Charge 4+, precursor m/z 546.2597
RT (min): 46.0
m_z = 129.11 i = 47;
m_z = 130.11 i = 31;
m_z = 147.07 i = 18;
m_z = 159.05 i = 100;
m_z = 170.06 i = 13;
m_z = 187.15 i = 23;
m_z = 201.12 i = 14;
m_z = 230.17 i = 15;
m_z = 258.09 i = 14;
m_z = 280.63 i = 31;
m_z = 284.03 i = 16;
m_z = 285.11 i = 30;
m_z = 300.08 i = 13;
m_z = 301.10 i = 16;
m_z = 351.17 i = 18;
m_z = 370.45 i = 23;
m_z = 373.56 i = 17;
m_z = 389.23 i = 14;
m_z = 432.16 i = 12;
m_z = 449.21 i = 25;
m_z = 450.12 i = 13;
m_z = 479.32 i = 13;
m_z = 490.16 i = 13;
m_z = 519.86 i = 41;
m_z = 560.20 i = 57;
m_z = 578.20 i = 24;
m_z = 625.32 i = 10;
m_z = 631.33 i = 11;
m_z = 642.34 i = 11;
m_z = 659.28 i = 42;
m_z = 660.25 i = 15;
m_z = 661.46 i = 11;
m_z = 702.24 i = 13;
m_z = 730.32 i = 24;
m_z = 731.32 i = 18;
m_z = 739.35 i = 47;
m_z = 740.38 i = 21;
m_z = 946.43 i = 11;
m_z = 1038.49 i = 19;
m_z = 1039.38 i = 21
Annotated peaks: [(147.07, "y1"), (351.17, "y3"), (479.32, "y4"), (642.34, "y5"), (739.35, "y6"), (370.45, "y6++"), (1038.49, "y9"), (519.86, "y9++"), (285.11, "b2"), (432.16, "b3"), (560.20, "b4"), (280.63, "b4++"), (659.28, "b5"), (730.32, "b6"), (129.11, "y1-H2O"), (159.05, "immonium W"), (660.25, "b5 isotope"), (740.38, "y6 isotope")]
Call: HM(+15.99)FQVAWNNPSDPYKGFK (prob. 99%)
Modifications: oxidation on M2
Chemical formula: C101H140N26O27S
Precursor mass error: -0.2 ppm
Matched intensity: 61%
Bond coverage: 11 of 17
Precursor neutral mass: 2181.010 Da

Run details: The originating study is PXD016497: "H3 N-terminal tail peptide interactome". The biological material was derived from Xenopus laevis. Sample conditions: material: egg extract; extract: biotinylated H3.3 N-terminal tail peptide pull-down, streptavidin beads. Enzymatic digestion was performed using trypsin. Peptides were fragmented with HCD and the spectra were recorded on Orbitrap Fusion. MS2 resolution: low (0.5 m/z tolerance).